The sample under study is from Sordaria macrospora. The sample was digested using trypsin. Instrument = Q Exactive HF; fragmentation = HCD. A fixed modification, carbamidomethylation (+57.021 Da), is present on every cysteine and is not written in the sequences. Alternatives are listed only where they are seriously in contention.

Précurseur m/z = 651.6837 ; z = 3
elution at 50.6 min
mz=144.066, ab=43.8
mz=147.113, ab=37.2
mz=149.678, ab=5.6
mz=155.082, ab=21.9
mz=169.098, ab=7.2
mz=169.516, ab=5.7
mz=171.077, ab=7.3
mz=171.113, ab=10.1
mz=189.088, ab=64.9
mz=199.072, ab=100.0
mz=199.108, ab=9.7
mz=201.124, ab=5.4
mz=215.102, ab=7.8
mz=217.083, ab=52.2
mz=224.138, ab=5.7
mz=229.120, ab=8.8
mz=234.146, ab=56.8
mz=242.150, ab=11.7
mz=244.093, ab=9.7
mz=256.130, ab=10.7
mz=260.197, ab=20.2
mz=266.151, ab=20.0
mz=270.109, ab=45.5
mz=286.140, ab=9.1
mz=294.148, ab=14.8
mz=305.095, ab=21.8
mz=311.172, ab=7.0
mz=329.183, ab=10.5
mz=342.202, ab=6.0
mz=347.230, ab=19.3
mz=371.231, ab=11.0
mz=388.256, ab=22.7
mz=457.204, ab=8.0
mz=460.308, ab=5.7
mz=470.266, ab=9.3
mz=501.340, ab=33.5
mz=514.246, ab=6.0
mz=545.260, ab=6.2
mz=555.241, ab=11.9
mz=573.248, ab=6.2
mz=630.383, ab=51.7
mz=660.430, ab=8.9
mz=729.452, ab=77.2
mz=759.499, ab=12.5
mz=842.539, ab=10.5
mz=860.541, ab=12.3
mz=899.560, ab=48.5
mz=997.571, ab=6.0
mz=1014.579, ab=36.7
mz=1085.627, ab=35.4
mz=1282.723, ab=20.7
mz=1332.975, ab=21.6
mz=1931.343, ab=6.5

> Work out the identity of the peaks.
- 147.11: y1
- 215.10: b2
- 234.15: y2
- 294.15: b3-H2O
- 347.23: y3
- 460.31: y4
- 660.43: y6
- 759.50: y7
- 842.54: y8-H2O
- 860.54: y8
- 1282.72: y12

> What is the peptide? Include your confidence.
1. [Acetyl]-ATPGTSNPTSHTVSLLLSK - secure